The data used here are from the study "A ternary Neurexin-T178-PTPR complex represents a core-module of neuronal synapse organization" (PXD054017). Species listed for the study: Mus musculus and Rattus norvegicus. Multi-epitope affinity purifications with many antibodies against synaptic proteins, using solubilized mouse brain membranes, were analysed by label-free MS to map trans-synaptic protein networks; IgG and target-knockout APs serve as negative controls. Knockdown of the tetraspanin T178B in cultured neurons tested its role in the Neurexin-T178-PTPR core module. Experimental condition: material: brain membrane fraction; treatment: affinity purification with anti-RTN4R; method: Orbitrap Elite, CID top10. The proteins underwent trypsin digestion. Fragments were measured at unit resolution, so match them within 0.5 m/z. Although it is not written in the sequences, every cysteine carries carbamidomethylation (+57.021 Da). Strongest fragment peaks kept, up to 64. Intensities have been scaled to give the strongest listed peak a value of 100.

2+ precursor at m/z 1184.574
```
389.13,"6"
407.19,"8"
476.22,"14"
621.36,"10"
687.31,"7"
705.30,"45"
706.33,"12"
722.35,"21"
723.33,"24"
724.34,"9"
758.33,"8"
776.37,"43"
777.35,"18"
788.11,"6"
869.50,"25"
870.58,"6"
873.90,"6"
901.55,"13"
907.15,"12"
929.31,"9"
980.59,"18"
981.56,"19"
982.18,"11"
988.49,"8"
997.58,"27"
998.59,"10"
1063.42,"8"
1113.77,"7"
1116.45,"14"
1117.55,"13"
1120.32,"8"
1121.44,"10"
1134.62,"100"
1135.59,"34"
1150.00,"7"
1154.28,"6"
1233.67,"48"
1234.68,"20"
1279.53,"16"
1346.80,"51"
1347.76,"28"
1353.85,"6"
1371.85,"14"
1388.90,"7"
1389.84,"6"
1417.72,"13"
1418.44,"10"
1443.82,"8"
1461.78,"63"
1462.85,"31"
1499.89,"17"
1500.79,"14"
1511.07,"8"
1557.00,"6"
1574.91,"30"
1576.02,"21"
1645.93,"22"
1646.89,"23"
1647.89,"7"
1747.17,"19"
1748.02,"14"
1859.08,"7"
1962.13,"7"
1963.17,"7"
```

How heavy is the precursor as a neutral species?
That works out to 2367.133 Da: (m/z − 1.00728) × 2.

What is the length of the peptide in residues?
The peptide is 21 residues long.

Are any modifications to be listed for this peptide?
Yes. Modification entry: formylation on the N-terminus.

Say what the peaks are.
ion	m/z
y6	621.36
y7	722.35
y8	869.50
y9	997.58
y10	1134.62
y11	1233.67
y12	1346.80
y13	1461.78
y14	1574.91
y14^2	788.11
y15	1645.93
y16^2	873.90
y18	1962.13
y18^2	981.56
y19^2	1063.42
y20^2	1113.77
b3	407.19
b6	723.33
b11	1234.68
b12	1371.85
b13	1499.89
b14	1646.89
y9-NH3	980.59
y13-H2O	1443.82
y14-H2O	1557.00
b3-H2O	389.13
b4-H2O	476.22
b6-H2O	705.30
b7-H2O	776.37
b12-H2O	1353.85
b6 isotope	724.34
y8 isotope	870.58
y9 isotope	998.59
y12 isotope	1347.76
y13 isotope	1462.85
b13 isotope	1500.79
y14 isotope	1576.02
b14 isotope	1647.89
y18 isotope	1963.17

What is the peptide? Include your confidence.
(fo)-NTYSQTALDIVHQFTTSQASK (confidence 90%)

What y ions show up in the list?
y6, y7, y8, y9, y10, y11, y12, y13, y14, y15, y16, y18, y19 and y20.

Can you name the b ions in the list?
b3, b6, b11, b12, b13 and b14.